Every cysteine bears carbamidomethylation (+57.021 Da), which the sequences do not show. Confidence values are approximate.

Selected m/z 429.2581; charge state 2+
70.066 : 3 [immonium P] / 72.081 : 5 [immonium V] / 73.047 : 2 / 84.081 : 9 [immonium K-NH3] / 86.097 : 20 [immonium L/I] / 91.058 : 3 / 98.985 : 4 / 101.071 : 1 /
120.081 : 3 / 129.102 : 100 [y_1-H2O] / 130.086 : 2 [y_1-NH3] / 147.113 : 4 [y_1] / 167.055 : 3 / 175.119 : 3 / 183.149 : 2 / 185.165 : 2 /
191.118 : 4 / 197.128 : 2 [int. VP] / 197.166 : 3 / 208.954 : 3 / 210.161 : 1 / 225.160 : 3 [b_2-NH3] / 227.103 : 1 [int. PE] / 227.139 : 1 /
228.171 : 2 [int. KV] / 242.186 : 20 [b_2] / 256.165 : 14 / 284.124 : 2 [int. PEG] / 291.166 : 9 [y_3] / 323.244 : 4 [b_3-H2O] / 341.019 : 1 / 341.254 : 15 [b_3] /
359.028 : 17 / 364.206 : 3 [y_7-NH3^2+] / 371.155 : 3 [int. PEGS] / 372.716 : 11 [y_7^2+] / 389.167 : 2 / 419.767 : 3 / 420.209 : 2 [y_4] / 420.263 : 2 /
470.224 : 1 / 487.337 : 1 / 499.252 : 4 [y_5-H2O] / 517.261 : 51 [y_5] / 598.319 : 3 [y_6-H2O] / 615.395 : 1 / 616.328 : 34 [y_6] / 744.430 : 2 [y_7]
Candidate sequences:
* LKVPEGSK (99%)
Theoretical neutral mass: 856.5018 Da | Error: -0.2 ppm | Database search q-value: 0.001 | Precursor neutral mass: 856.502 Da

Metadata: The protease here was trypsin. Note that the instrument was Q Exactive HF.